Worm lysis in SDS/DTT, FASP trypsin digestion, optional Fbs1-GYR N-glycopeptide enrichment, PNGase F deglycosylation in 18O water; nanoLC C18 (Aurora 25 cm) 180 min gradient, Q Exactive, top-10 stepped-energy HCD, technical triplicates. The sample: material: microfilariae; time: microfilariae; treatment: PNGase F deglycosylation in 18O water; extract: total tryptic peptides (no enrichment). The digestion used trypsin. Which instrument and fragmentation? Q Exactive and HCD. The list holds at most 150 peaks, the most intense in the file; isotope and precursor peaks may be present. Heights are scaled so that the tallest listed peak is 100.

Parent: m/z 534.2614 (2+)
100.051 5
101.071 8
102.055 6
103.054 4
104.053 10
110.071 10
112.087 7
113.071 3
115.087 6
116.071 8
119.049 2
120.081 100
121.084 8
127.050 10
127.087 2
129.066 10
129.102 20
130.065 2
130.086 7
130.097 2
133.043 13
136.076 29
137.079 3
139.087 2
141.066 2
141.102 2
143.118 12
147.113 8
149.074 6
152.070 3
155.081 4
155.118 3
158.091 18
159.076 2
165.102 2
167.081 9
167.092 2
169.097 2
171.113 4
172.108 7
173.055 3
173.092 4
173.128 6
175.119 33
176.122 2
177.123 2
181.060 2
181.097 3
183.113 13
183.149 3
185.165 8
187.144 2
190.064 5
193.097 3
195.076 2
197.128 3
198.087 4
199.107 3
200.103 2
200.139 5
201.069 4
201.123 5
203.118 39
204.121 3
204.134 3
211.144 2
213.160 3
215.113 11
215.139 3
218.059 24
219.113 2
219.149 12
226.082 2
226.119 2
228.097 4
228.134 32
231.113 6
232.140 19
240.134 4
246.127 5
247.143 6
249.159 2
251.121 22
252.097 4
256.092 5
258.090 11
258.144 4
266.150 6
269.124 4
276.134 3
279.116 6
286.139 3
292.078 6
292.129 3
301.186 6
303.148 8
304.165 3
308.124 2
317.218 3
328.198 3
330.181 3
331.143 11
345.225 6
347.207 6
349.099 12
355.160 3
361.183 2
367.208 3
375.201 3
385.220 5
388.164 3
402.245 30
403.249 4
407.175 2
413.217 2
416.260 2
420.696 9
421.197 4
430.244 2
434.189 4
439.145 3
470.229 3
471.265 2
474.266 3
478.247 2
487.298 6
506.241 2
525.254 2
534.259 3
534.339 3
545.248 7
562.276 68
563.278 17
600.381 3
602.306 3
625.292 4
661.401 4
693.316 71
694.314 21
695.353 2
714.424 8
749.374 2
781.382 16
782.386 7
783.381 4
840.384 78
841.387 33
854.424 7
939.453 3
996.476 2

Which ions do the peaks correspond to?
101.071	a2
104.053	imm(M)
112.087	imm(R-NH3)
120.081	imm(F)
121.084	imm(F) 13C
129.066	b2
133.043	imm(C(cam))
143.118	int(GI-CO)
158.091	y1-NH3
171.113	int(GI)
175.119	y1
176.122	y1 13C
190.064	int(C[Carbamidomethyl]G-CO)
200.139	a3
215.113	y2-NH3
218.059	int(C[Carbamidomethyl]G)
219.149	int(VF-CO)
228.134	b3
232.140	y2
247.143	int(VF)
251.121	int(FM-CO)
279.116	int(FM)
292.078	int(MC[Carbamidomethyl])
304.165	int(GVF)
328.198	y3-NH3
331.143	int(C[Carbamidomethyl]GI)
345.225	y3
347.207	a4
349.099	int(MC[Carbamidomethyl]G)
375.201	b4
385.220	y4-NH3
388.164	int(C[Carbamidomethyl]GIG)
402.245	y4
403.249	y4 13C
420.696	y7++
421.197	y7++ 13C
439.145	int(FMC[Carbamidomethyl])
470.229	y8++
478.247	a5
506.241	b5
525.254	precursor-H2O++
534.259	precursor++
545.248	y5-NH3
562.276	y5
563.278	y5 13C
693.316	y6
694.314	y6 13C
840.384	y7
841.387	y7 13C
939.453	y8
996.476	y9

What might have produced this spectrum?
{"AGVFMC[Carbamidomethyl]GIGR": "99%"}

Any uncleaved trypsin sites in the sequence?
It has none.

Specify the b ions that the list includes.
b2, b3, b4 and b5.

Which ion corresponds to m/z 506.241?
m/z 506.241: b5, the first 5 residues (AGVFM), charge 1+.